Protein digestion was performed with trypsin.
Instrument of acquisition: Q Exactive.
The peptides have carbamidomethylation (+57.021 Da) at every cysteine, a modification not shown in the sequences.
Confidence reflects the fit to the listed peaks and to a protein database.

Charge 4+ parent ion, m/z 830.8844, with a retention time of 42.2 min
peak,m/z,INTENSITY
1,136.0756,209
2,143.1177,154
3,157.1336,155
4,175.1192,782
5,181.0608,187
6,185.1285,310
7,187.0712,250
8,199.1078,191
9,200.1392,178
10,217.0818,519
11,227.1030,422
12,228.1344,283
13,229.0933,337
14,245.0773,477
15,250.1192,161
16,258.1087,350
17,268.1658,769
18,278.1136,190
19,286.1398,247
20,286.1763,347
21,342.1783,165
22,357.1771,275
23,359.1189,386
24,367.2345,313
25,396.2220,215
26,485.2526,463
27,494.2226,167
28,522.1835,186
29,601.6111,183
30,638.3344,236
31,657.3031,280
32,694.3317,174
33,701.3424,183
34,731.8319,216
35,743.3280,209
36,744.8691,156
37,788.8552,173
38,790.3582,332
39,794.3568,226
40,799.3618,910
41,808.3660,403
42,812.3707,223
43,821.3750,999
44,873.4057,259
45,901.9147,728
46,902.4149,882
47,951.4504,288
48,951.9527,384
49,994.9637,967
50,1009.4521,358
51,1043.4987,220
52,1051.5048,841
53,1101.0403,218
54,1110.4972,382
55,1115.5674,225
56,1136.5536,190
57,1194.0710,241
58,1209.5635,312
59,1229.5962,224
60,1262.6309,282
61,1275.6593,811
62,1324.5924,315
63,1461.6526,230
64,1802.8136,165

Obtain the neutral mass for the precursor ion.
3319.508 Da, from (m/z − 1.00728) × 4.

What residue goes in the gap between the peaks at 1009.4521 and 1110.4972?
Subtraction gives 101.0451, which matches the residue mass of threonine (T) (101.0477).

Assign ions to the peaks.
immonium Y (136.0756) | int LA-CO (157.1336) | y_1 (175.1192) | int LA (185.1285) | int AD (187.0712) | int NL-CO (200.1392) | a_2 (217.0818) | int NL (228.1344) | int NN (229.0933) | b_2 (245.0773) | int NY-CO (250.1192) | int ADA (258.1087) | int NY (278.1136) | int DAV (286.1398) | int NNL (342.1783) | int ADAV (357.1771) | b_3 (359.1189) | y_3 (485.2526) | b_4 (522.1835) | y_17 3+ (601.6111) | y_5 (657.3031) | y_20 3+ (701.3424) | y_6 (794.3568) | y_16 2+ (873.4057) | y_17 2+ (901.9147) | y_17 2+ 13C (902.4149) | y_18 2+ (951.4504) | y_18 2+ 13C (951.9527) | y_19 2+ (994.9637) | y_9 (1009.4521) | y_20 2+ (1051.5048) | y_21 2+ (1101.0403) | y_10 (1110.4972) | y_22 2+ (1136.5536) | y_23 2+ (1194.0710) | y_11 (1209.5635) | y_24 2+ (1229.5962) | y_12 (1324.5924) | y_13 (1461.6526) | y_17 (1802.8136)

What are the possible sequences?
DENYNNLADAVISVGGINHDVTSGAHGDYFR
Reliability: near certain

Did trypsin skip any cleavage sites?
There are none.

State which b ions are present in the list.
b2, b3 and b4.